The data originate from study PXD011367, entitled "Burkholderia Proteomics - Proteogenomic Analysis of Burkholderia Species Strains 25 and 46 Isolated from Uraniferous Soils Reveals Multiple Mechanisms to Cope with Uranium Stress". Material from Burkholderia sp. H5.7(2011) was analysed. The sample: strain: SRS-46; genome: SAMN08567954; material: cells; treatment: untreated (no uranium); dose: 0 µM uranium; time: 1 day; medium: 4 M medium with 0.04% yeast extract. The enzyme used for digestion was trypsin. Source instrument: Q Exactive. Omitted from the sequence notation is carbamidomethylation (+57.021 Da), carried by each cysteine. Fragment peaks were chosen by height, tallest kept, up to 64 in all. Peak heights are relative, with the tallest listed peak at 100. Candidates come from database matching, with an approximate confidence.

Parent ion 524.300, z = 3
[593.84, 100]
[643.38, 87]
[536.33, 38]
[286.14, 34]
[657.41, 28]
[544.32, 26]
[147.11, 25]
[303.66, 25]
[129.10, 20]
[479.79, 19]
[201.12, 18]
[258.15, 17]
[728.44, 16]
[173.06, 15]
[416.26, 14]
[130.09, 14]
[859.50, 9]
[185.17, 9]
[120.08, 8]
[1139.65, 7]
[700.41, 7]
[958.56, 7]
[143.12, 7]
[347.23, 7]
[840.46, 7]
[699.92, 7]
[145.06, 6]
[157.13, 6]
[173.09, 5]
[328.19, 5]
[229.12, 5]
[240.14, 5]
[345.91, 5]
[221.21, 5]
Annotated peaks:
m/z 593.84: y10(2+)
m/z 643.38: y11(2+)
m/z 536.33: y9(2+)
m/z 286.14: b3
m/z 147.11: y1
m/z 129.10: y1-H2O
m/z 479.79: y8(2+)
m/z 201.12: internal SL
m/z 258.15: a3
m/z 728.44: y13(2+)
m/z 173.06: b2
m/z 130.09: y1-NH3
m/z 859.50: y7
m/z 958.56: y8
m/z 347.23: y3
m/z 699.92: y12(2+)
m/z 145.06: a2
m/z 328.19: internal LVD
m/z 229.12: internal DI
Best hit: DGLVDIVNRLESLK
Estimated confidence: 0.99
Mods: none
Chemical formula: C68H119N19O23
Matched intensity: 73%
Protein: Uncharacterized protein (C5615_17885, A0A2S8IQJ2)
Measured neutral mass: 1569.878 Da